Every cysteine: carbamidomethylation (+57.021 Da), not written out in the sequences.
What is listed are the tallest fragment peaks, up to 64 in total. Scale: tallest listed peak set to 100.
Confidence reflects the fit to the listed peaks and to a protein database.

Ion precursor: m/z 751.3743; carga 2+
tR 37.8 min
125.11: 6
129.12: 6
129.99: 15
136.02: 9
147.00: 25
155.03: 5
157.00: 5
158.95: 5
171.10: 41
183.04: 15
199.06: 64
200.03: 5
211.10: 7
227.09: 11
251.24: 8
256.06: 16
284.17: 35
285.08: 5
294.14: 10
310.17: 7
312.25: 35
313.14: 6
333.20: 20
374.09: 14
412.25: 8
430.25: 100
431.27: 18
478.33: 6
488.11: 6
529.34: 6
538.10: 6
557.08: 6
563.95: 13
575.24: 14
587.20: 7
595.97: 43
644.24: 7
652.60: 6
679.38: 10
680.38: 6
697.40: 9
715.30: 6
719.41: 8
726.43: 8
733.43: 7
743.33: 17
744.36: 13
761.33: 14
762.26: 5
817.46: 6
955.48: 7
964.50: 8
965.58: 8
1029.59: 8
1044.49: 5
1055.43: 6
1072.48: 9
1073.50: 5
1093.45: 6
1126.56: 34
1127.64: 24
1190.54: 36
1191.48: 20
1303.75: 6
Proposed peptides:
1. TPLPEM(ox)NSSVPWK | confident
Modifications: oxidation on M6 | Calculated monoisotopic mass: 1500.7283 Da | Precursor error: +3.8 ppm | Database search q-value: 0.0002 | Measured neutral mass: 1500.734 Da
Peak assignments: y1-H2O (129.12), y1-NH3 (129.99), y1 (147.00), Imm-W (158.95), a2 (171.10), b2 (199.06), a3 (284.17), b3-H2O (294.14), b3 (312.25), y2 (333.20), y3-H2O (412.25), y3 (430.25), y3 M+1 (431.27), y4 (529.34), y10^2 (595.97), parent-NH3^2 (743.33), y7 (817.46), b9-H2O (955.48), y8 (964.50), a10 (1044.49), b10-NH3 (1055.43), b10 (1072.48), b10 M+1 (1073.50), y9 (1093.45), y10 (1190.54), y10 M+1 (1191.48), y11 (1303.75)

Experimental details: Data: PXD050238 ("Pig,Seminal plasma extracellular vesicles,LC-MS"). Origin (species): Sus scrofa domesticus. The sample: strain: Yorkshire; material: seminal plasma extracellular vesicles; extract: ultracentrifugation-isolated vesicles, urea lysis, FASP trypsin digest. The protein sample was treated with trypsin for digestion. Spectra were recorded on Orbitrap Fusion using HCD fragmentation. Fragment tolerance: 0.5 m/z.